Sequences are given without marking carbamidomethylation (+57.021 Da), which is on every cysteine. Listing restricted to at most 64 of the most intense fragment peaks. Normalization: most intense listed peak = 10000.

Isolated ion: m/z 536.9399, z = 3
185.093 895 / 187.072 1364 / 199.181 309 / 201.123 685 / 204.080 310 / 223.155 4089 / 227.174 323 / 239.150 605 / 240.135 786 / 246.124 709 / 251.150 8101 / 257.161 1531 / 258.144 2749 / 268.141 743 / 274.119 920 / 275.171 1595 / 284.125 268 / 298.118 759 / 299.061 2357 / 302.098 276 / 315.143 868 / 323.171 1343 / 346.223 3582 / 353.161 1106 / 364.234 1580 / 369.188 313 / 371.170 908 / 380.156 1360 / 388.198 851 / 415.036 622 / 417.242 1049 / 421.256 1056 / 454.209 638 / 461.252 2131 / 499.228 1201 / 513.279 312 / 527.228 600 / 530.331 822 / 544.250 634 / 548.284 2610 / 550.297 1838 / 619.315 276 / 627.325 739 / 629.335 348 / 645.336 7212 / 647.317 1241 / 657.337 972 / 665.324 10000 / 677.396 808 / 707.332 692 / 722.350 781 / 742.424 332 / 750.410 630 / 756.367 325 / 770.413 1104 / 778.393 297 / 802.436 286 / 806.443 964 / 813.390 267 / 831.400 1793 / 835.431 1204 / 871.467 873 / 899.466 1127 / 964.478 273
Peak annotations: 275.171 (y2 +QK), 461.252 (y3 +W), 548.284 (y4 +S), 645.336 (y5 +P), 323.171 (y5++), 831.400 (y7 +GE), 251.150 (b2 +HL), 364.234 (b3 +L), 421.256 (b4 +G), 550.297 (b5 +E), 665.324 (b6 +D), 835.431 (b8 +IG), 964.478 (b9 +E), 257.161 (y2-H2O), 258.144 (y2-NH3), 627.325 (y5-H2O), 756.367 (y6-H2O), 813.390 (y7-H2O), 346.223 (b3-H2O), 647.317 (b6-H2O), 223.155 (a2), 185.093 (int(PS)), 187.072 (int(GE)), 199.181 (int(LL-CO)), 227.174 (int(LL)), 246.124 (int(SW-CO)), 274.119 (int(SW)), 284.125 (int(GEP)), 302.098 (int(GED)), 315.143 (int(WQ)), 353.161 (int(PSW-H2O)), 371.170 (int(PSW)), 499.228 (int(PSWQ))
Likeliest peptide: HLLGEDIGEPSWQK (very high)
PTMs: none
Molecular formula: C72H109N19O23
Calculated mass: 1607.7944 Da
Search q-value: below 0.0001
Taxon: Leishmania mexicana
Residues whose order the peaks leave open: H1-L2, Q13-K14

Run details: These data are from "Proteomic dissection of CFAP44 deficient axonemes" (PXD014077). The sample under study is from Leishmania mexicana MHOM/GT/2001/U1103. Experimental condition: strain: MHOM/GT/2001/U1103 Cas9 T7; material: flagellar skeletons (axonemes) of promastigotes; genotype: parental (Cas9 T7); extract: detergent- and salt-insoluble flagellar skeleton fraction. Protein cleavage by trypsin. Acquisition: HCD on Q Exactive.